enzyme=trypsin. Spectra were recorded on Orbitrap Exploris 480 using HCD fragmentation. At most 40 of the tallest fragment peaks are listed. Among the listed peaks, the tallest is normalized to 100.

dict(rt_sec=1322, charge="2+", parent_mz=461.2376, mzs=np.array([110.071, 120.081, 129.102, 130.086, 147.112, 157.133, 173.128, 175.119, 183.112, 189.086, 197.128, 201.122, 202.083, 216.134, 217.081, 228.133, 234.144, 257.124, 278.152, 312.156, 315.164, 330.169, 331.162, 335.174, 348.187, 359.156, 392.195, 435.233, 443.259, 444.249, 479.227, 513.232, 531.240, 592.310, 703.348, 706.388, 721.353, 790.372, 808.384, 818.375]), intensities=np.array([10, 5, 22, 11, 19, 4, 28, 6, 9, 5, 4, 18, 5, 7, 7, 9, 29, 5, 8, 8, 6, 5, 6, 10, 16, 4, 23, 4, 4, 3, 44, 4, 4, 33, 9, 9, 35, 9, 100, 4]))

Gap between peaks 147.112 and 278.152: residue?
That is a gap of 131.040, so it matches methionine (M) (residue mass 131.040).

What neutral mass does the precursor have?
Using (m/z − 1.00728) × 2, the mass is 920.461 Da.

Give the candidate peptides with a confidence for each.
ISELSGGMK
P(correct): 99%

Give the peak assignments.
129.10 is y1-H2O | 130.09 is y1-NH3 | 147.11 is y1 | 173.13 is a2 | 183.11 is b2-H2O | 189.09 is internal-SE-CO | 201.12 is b2 | 202.08 is internal-SGG | 217.08 is internal-SE | 278.15 is y2 | 312.16 is b3-H2O | 315.16 is internal-LSGG | 335.17 is y3 | 392.20 is y4 | 479.23 is y5 | 592.31 is y6 | 703.35 is y7-H2O | 721.35 is y7 | 790.37 is y8-H2O | 808.38 is y8

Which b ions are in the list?
b2.

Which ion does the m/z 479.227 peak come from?
Ion: y5. m/z: 479.227. Corresponds to the last 5 residues (SGGMK), charge 1+.

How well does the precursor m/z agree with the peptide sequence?
Expected m/z 461.2391; deviation -3.3 ppm.